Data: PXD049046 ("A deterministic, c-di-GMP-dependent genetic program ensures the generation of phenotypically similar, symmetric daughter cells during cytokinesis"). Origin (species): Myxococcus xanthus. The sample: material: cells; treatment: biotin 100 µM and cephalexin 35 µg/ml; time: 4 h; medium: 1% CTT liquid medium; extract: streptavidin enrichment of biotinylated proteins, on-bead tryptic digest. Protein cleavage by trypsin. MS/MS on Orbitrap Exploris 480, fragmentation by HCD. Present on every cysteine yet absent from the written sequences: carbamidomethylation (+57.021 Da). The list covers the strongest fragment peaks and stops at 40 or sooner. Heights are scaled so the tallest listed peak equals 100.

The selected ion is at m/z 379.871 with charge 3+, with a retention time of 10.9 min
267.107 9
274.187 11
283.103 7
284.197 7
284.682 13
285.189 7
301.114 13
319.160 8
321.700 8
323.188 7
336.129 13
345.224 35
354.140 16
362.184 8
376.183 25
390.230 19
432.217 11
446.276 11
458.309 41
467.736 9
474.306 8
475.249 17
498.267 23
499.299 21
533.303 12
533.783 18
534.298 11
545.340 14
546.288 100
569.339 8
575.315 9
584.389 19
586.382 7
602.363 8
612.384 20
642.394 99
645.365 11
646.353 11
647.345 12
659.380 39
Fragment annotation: y6++ = 321.70, int. SEH-H2O = 336.13, int. SEH = 354.14, y7++ = 390.23, y4 = 474.31, y9++ = 498.27, y10++ = 533.78, y5 = 545.34, y6 = 642.39
Proposed sequence: AASEHPASVLR
Certainty: very strong, 99%
PTMs: none | Backbone bonds with an ion: 6 of 10 | Observed mass: 1136.591 Da